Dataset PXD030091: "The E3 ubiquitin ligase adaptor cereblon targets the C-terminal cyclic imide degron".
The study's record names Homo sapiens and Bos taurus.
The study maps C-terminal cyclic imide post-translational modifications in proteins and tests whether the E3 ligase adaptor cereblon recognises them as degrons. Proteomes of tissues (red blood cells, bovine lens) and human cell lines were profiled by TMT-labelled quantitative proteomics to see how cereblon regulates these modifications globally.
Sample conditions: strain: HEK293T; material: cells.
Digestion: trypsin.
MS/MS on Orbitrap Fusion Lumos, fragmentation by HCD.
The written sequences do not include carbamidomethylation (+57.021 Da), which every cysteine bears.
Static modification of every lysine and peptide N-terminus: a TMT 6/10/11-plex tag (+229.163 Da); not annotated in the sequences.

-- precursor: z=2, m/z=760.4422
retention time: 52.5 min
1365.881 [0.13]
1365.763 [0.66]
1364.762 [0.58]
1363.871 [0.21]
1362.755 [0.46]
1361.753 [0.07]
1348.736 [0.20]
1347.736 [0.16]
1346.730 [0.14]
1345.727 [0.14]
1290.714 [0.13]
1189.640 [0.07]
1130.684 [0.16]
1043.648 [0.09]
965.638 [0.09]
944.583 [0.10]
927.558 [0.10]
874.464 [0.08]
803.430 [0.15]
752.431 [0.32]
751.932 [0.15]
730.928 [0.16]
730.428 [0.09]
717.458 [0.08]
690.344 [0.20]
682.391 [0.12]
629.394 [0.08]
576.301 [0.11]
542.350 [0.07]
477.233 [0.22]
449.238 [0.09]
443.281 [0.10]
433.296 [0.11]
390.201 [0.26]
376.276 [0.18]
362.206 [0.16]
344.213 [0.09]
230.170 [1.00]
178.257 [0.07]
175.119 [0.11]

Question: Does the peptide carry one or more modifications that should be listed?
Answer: No reportable modification.

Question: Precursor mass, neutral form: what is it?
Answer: M = (m/z − 1.00728) × 2 = 1518.870 Da.

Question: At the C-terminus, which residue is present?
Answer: Arginine (R)

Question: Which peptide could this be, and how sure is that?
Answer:
1) CSVNLANKR, high

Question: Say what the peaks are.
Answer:
| m/z | ion |
|---|---|
| 230.170 | cleaved tag |
| 390.201 | b1 |
| 477.233 | b2 |
| 690.344 | b4 |
| 362.206 | a1 |
| 1130.684 | y8 |
| 803.430 | b5 |
| 751.932 | parent-NH3^2 |
| 175.119 | y1 |
| 576.301 | b3 |
| 927.558 | y6-NH3 |
| 944.583 | y6 |
| 449.238 | a2 |
| 1043.648 | y7 |
| 874.464 | b6 |
| 629.394 | y3-NH3 |
| 717.458 | y4 |

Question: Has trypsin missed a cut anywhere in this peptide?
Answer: 1 in total, after K8.

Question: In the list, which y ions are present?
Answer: y1, y4, y6, y7 and y8.

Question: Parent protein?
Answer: Isoform 1 of Four and a half LIM domains protein 1 (FHL1, Q13642-1, Homo sapiens), residues 255 to 263 (other genes whose proteins hold it: 4).

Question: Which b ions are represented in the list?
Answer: b1, b2, b3, b4, b5 and b6.